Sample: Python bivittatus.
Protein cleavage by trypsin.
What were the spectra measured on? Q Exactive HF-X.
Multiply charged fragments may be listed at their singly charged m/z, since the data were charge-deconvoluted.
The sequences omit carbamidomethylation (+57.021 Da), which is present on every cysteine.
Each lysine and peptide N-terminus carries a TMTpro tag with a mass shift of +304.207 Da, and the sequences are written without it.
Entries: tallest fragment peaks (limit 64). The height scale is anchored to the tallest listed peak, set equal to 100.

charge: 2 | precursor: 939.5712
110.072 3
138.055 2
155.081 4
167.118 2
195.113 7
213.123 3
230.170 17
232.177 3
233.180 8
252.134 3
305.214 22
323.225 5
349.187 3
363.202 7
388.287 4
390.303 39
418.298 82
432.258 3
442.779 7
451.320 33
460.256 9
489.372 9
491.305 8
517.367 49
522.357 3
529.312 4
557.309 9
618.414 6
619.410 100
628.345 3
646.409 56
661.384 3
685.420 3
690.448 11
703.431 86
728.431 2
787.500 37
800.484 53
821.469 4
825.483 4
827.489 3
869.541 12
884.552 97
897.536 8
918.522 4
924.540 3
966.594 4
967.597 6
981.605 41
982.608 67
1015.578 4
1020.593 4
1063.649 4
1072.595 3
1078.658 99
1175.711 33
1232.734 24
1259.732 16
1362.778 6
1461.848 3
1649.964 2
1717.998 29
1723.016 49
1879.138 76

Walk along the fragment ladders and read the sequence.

The 2+ precursor ion, m/z 939.5712, has neutral mass 1877.128 Da.

y-ion ladder, read starting at the C-terminus, from H2O plus a proton (19.018):
y1 451.320: +432.302 = K(+304.21)
y2 522.357: +71.037 = A
y3 619.410: +97.053 = P
y4 690.448: +71.038 = A
y5 787.500: +97.052 = P
y6 884.552: +97.052 = P
y7 981.605: +97.053 = P
y8 1078.658: +97.053 = P
y9 1175.711: +97.053 = P
y10 1232.734: +57.023 = G
From the final y ion to the full peptide (MH+): 645.40 = residues not identified by this step

Start at 1.007 (a proton) and follow the b series from the N-terminus:
b1 418.298: +417.291 = L/I with the terminal +304.21
b2 517.367: +99.069 = V
b3 646.409: +129.042 = E
b4 703.431: +57.022 = G
b5 800.484: +97.053 = P
b6 897.536: +97.052 = P
b? 1259.732: +362.196 = residues not identified by this step
From the last b ion to the whole peptide (MH+, less water): 600.39 = residues not identified by this step

For the matched peptide, LVEGPPPPPAPAK, the calculated mass is 1877.127 Da. The steps do not tell L from I, so the letters chosen there are not shown by the ladders.

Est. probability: 99%
Ions assigned: 155.081 internal GP | 167.118 internal PP-CO | 195.113 internal PP | 252.134 internal GPP | 305.214 intact tag | 349.187 internal GPPP | 363.202 internal PPPA | 390.303 a1 | 418.298 b1 | 442.779 y6^2+ | 451.320 y1 | 460.256 internal PPPPA | 489.372 a2 | 491.305 y7^2+ | 517.367 b2 | 522.357 y2 | 557.309 internal PPPPPA | 618.414 a3 | 619.410 y3 | 646.409 b3 | 685.420 b4-H2O | 690.448 y4 | 703.431 b4 | 787.500 y5 | 800.484 b5 | 869.541 a6 | 884.552 y6 | 897.536 b6 | 981.605 y7 | 1078.658 y8 | 1175.711 y9 | 1232.734 y10 | 1259.732 b10